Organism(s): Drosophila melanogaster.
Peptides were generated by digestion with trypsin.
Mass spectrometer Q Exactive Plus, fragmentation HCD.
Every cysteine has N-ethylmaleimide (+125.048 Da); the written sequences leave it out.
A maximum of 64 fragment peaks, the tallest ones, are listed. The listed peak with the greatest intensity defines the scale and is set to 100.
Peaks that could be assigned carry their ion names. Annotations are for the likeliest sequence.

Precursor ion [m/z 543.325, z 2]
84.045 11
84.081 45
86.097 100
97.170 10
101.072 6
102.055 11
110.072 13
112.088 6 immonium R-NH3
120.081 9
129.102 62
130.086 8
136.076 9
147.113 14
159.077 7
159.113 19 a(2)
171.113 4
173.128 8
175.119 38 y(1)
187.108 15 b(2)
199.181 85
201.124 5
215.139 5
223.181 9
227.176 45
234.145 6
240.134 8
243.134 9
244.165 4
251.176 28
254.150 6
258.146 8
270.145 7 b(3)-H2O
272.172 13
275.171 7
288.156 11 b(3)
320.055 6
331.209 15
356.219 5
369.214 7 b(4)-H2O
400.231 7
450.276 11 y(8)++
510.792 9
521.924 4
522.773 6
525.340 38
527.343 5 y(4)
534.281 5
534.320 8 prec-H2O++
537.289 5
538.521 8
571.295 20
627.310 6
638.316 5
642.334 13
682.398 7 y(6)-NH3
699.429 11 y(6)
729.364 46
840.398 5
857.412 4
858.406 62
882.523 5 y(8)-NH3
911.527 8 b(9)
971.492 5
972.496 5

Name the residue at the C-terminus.
Arginine, i.e. R.

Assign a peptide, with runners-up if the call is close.
SVTVTAPVRR
Confidence in the match: fairly high
Probable co-eluting peptide: LLESAGNGAPR, 2+, precursor 542.79. Ions: 227.18 -> b(2) | 272.17 -> y(2) | 356.22 -> b(3) | 400.23 -> y(4) | 571.30 -> y(6) | 642.33 -> y(7) | 729.36 -> y(8) | 858.41 -> y(9) | 971.49 -> y(10)